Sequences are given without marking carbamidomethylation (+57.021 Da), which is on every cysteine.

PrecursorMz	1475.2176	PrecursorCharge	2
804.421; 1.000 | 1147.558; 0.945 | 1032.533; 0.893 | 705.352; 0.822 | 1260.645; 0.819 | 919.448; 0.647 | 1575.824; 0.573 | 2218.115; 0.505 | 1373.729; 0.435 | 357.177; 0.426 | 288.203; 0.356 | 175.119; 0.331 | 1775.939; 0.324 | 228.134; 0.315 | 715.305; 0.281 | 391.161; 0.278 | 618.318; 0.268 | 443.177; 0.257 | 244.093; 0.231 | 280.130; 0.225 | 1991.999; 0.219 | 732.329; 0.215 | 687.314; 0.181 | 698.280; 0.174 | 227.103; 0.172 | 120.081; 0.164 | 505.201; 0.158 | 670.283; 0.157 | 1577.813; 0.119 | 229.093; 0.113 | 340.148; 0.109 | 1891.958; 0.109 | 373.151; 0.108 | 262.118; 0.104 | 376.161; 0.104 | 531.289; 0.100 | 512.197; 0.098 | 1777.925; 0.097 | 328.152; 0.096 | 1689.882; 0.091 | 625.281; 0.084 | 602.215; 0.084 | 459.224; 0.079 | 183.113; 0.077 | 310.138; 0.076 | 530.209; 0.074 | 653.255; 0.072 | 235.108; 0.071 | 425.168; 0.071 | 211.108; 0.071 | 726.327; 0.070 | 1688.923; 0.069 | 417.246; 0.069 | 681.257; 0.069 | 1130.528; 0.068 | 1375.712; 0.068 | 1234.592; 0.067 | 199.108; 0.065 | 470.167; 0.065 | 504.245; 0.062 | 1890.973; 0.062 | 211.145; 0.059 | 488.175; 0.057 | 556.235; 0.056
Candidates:
* INEFNNPETDSLTTLLDLDVSSNELR	high, 99%
Theoretical neutral mass: 2948.4251 Da | Explained intensity: 83% | Source protein: Chaoptin (LOC118267758, A0A9R0EJJ4) | Taxon: Spodoptera frugiperda | Order taken from the database: I1-N2, P7-E8, S11-L12
Fragment matches: y1 +R 175.119 | y2 +L 288.203 | y3 +E 417.246 | y4 +N 531.289 | y5 +S 618.318 | y6 +S 705.352 | y7 +V 804.421 | y8 +D 919.448 | y9 +L 1032.533 | y10 +D 1147.558 | y11 +L 1260.645 | y12 +L 1373.729 | y14 +TT 1575.824 | y16 +SL 1775.939 | y17 +D 1890.973 | y18 +T 1991.999 | y20 +PE 2218.115 | b2 +IN 228.134 | b3 +E 357.177 | b4 +F 504.245 | b6 +NN 732.329 | y10-NH3 1130.528 | b2-NH3 211.108 | b3-NH3 340.148 | b6-NH3 715.305 | int(PE-CO) 199.108 | int(PE) 227.103 | int(NN) 229.093 | int(NE) 244.093 | int(FN) 262.118 | int(PET-H2O) 310.138 | int(PET) 328.152 | int(NEF-H2O) 373.151 | int(FNN) 376.161 | int(NEF) 391.161 | int(PETD) 443.177 | int(NEFN) 505.201 | int(PETDS) 530.209 | imm F 120.081

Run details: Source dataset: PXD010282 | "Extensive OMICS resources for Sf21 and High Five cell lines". Species listed for the study: Spodoptera frugiperda and Trichoplusia ni. Conditions of this sample: strain: Sf21; material: cells; extract: tryptic peptides, high pH reversed-phase prefractionated; method: MaxQuant Andromeda peak list, HCD FTMS. enzyme=trypsin. Where isotope peaks gave a fragment's charge, it was converted to its singly charged m/z.